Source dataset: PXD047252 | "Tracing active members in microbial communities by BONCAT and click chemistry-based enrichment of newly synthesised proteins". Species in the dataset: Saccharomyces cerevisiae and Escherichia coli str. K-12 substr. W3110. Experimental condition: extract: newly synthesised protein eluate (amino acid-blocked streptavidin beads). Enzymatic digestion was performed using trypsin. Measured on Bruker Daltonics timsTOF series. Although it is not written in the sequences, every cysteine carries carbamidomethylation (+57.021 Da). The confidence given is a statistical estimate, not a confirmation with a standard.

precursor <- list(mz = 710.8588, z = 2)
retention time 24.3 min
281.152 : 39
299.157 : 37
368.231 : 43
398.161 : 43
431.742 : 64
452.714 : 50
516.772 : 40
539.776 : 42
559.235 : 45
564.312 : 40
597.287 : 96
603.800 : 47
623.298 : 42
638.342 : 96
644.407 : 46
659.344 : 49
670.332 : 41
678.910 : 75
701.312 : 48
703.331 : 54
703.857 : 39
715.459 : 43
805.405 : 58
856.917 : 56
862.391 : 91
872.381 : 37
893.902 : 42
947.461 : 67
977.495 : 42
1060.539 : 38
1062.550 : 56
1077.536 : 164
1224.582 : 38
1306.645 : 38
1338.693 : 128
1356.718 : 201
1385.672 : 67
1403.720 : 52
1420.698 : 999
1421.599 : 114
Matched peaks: 644.407: y5, 715.459: y6, 431.742: y7^2, 977.495: y8, 539.776: y9^2, 597.287: y10^2, 559.235: b5, 1060.539: y9-H2O, 872.381: b8-H2O, 1420.698: parent
Call: LNDTDM(+15.99)AIIDKR (90%)
PTMs: oxidation on M6
Calculated mass: 1419.7028 Da
Matched intensity: 43%
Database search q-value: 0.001
Taxon: Escherichia coli
Termini: one end was not made by the enzyme
Order taken from the database: L1-N2, I8-R12